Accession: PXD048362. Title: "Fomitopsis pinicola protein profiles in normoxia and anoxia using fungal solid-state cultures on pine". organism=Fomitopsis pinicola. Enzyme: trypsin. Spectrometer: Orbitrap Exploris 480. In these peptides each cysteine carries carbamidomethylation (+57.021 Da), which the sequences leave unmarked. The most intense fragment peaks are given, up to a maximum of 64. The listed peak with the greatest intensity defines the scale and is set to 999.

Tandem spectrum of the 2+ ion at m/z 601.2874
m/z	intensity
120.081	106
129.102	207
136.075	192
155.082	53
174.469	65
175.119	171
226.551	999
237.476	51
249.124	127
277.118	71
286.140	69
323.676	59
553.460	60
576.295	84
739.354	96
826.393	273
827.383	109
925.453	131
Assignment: EFVSYCLQR - 99%
Mods: only the fixed ones; Chemical formula: C53H80N14O16S; Precursor error: +0.4 ppm; Intensity explained: 43%; Measured neutral mass: 1200.560 Da; Order not fixed by the main ion series: E1-F2, C6-Q8
Fragment assignments:
m/z 120.081: immonium F
m/z 136.075: immonium Y
m/z 175.119: y1
m/z 249.124: a2
m/z 277.118: b2
m/z 576.295: y4
m/z 739.354: y5
m/z 826.393: y6
m/z 925.453: y7